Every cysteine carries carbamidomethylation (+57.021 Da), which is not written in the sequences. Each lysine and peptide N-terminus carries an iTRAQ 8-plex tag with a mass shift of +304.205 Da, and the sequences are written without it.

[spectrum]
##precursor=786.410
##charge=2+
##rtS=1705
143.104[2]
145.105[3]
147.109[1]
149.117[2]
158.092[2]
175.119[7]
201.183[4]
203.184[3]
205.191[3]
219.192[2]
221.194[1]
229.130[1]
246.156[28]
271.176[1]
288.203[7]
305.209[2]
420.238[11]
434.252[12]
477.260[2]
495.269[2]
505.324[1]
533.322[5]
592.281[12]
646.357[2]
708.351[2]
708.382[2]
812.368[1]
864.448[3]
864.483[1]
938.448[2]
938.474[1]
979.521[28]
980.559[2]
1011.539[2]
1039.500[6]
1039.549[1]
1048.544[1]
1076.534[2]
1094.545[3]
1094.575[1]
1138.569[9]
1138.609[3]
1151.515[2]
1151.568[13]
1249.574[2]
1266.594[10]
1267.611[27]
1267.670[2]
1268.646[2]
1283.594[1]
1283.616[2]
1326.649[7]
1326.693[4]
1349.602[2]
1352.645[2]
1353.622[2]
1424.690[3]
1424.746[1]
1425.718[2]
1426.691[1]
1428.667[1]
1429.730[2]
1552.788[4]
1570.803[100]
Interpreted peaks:
175.119 → y1
246.156 → y2
938.448 → y8
1039.500 → y9
1138.569 → y10
434.252 → b1
533.322 → b2
864.448 → b5
1011.539 → b6
1326.693 → b9
158.092 → y1-NH3
229.130 → y2-NH3
1094.575 → b7-H2O
505.324 → a2
305.209 → intact tag
First choice: EVTTEFTVDAR (99%)
Theoretical neutral mass: 1570.8146 Da; Backbone bonds with an ion: 7 of 10; Observed mass: 1570.805 Da; Order not shown by the fragments: T4-E5, T7-D9

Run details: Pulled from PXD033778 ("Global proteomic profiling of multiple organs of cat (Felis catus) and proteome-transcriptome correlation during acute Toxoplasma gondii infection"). The biological material was derived from Felis catus. Conditions of this sample: time: 7 days post-infection. The peptides result from digestion with trypsin. Measured on TripleTOF 5600.